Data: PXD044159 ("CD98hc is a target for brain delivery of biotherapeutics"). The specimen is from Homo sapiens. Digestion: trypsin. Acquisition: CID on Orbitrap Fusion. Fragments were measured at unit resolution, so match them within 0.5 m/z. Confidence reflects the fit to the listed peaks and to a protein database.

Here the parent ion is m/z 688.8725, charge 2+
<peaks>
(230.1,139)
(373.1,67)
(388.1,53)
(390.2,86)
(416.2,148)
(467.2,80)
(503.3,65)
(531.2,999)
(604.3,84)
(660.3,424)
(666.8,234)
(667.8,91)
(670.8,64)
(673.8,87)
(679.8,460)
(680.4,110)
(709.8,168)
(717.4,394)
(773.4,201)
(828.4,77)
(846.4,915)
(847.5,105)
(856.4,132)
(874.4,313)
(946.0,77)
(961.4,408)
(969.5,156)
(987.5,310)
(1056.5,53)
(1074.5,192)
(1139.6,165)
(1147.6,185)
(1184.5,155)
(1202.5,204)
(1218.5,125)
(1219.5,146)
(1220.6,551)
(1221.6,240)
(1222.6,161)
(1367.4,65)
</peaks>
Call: [+229.1629]-WDQ[+0.9840]LTLSQR, 99%
Modified residues: a TMT 6/10/11-plex tag on the N-terminus and deamidation on Q3 | Formula: C58[13C]4H98N15[15N]O19 | Precursor mass error: +0.4 ppm | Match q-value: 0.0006 | Protein match: Metalloproteinase inhibitor 3 (TIMP3, P35625) | Species: Homo sapiens | Stretches of unproven order: none
Assignments: 531.2 -> b2 | 846.4 -> y7 | 679.8 -> parent-H2O 2+ | 660.3 -> b3 | 961.4 -> y8 | 717.4 -> y6 | 874.4 -> b5 | 987.5 -> b6 | 1202.5 -> b8 | 773.4 -> b4 | 1074.5 -> b7 | 969.5 -> b6-H2O | 1184.5 -> b8-H2O | 416.2 -> b1 | 856.4 -> b5-H2O | 847.5 -> y7 13C | 390.2 -> y3 | 604.3 -> y5 | 828.4 -> y7-H2O | 373.1 -> y3-NH3 | 388.1 -> a1 | 1056.5 -> b7-H2O